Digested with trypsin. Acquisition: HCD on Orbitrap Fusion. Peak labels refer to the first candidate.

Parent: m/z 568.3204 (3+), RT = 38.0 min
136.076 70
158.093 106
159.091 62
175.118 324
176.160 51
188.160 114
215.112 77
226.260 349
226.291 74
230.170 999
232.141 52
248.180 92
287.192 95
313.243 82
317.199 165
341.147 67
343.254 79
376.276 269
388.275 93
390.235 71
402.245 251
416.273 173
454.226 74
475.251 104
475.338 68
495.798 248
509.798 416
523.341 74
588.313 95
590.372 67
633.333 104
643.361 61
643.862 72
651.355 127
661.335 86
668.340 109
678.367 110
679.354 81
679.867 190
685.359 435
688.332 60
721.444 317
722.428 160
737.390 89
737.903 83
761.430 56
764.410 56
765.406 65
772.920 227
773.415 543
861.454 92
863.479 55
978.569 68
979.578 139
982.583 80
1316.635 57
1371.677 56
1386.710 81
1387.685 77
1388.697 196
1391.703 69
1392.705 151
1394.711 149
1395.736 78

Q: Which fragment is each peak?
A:
175.118,y1
232.141,y2
402.245,y4
588.313,y6
685.359,y7
643.361,y10^2+
287.192,b1
475.251,b3
661.335,b4
509.798,b5^2+
651.355,b8^2+
679.867,b9^2+
158.093,y1-NH3
215.112,y2-NH3
668.340,y7-NH3
390.235,a2
633.333,a4
341.147,internal PGEG
454.226,internal PGEGI
159.091,imm W
230.170,tag ion
643.862,y10^2+ M+1

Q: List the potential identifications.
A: {"[+229.1629]-GMGWK[+229.1629]PGEGIGR": "99%"}